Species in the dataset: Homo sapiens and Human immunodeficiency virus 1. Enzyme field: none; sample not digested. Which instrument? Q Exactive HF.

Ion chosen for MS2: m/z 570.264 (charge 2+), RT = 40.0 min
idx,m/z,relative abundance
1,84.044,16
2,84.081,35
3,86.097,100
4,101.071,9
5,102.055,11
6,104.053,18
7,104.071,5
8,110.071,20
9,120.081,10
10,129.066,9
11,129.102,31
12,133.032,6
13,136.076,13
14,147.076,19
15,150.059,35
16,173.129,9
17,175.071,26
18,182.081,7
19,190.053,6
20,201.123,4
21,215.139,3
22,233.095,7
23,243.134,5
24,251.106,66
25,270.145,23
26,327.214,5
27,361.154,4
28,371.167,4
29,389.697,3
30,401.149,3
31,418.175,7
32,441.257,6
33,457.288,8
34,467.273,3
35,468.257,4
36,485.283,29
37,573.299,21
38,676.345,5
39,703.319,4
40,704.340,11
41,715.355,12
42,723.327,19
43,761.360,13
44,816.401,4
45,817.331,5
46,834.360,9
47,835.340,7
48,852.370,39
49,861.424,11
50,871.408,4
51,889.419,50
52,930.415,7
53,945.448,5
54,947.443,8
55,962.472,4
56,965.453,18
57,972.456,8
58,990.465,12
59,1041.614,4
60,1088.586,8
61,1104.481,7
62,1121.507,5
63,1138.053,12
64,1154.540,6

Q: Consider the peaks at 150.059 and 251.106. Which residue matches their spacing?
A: The gap amounts to 101.047; the matching residue is threonine (T) at residue mass 101.048.

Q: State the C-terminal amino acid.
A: M, methionine.

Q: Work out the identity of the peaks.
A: Imm-E-H2O at 84.044, Imm-L/I at 86.097, Imm-Q at 101.071, Imm-E at 102.055, Imm-M at 104.053, a2 at 147.076, y1 at 150.059, internal-SI-CO at 173.129, b2 at 175.071, internal-SI at 201.123, internal-IE-CO at 215.139, y2-H2O at 233.095, internal-IE at 243.134, y2 at 251.106, b3-H2O at 270.145, y3-H2O at 361.154, y4-H2O at 418.175, b5 at 573.299, a6 at 676.345, b6 at 704.340, y6 at 723.327, b7 at 761.360, y7-H2O at 834.360, y7-NH3 at 835.340, y7 at 852.370, a8 at 861.424, b8-H2O at 871.408, b8 at 889.419, y8-H2O at 947.443, a9 at 962.472, y8 at 965.453, b9-H2O at 972.456, b9 at 990.465

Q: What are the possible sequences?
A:
- SSIERMGQTM - high, 99%

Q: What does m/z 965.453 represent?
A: m/z: 965.453 | Ion: y8 | Description: the last 8 residues (IERMGQTM), charge 1+